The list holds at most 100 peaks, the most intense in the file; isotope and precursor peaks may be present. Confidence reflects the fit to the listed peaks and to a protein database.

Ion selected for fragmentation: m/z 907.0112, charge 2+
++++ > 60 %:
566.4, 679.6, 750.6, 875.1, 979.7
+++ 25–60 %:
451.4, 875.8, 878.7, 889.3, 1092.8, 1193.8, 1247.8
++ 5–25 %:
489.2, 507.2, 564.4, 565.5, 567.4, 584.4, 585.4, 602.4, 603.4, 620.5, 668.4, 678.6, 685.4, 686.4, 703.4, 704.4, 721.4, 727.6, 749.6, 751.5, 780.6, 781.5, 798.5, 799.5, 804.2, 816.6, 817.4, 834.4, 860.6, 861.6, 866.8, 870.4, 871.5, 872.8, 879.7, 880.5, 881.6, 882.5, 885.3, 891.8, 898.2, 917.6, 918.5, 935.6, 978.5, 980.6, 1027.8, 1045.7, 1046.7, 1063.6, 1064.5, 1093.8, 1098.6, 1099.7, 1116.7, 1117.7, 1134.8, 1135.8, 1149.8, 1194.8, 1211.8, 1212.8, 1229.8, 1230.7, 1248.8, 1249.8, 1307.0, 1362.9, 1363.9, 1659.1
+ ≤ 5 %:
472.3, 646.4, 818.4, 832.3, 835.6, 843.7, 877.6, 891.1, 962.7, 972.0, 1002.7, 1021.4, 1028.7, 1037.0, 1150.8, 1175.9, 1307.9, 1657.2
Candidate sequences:
#1 STGNFLTLTQAIDK[TMTpro] [0.99]
PTMs: a TMTpro tag on K14
Calculated monoisotopic mass: 1811.9954 Da
Mass error: +6.9 ppm
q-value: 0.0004
Order taken from the database: S1-N4
Explained peaks: 451.4 (y1), 507.2 (b5), 566.4 (y2), 567.4 (y2 isotope), 602.4 (b6-H2O), 620.5 (b6), 679.6 (y3), 703.4 (b7-H2O), 721.4 (b7), 727.6 (y10++), 750.6 (y4), 751.5 (y4 isotope), 816.6 (b8-H2O), 817.4 (b8-H2O isotope), 834.4 (b8), 835.6 (b8 isotope), 860.6 (y5-H2O), 861.6 (y5-NH3), 878.7 (y5), 879.7 (y5 isotope), 898.2 (precursor-H2O++), 917.6 (b9-H2O), 935.6 (b9), 962.7 (y6-NH3), 979.7 (y6), 980.6 (y6 isotope), 1045.7 (b10-H2O), 1063.6 (b10), 1064.5 (b10 isotope), 1092.8 (y7), 1093.8 (y7 isotope), 1116.7 (b11-H2O), 1134.8 (b11), 1135.8 (b11 isotope), 1175.9 (y8-H2O), 1193.8 (y8), 1194.8 (y8 isotope), 1229.8 (b12-H2O), 1247.8 (b12), 1248.8 (b12 isotope), 1307.0 (y9), 1307.9 (y9 isotope), 1362.9 (b13), 1363.9 (b13 isotope)

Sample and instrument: The sample was prepared from Homo sapiens. Sample details: strain: Ramos; material: cells. Proteins were cut into peptides with trypsin. Peptides were fragmented with CID. The fragment scans are low resolution (about ±0.5 m/z).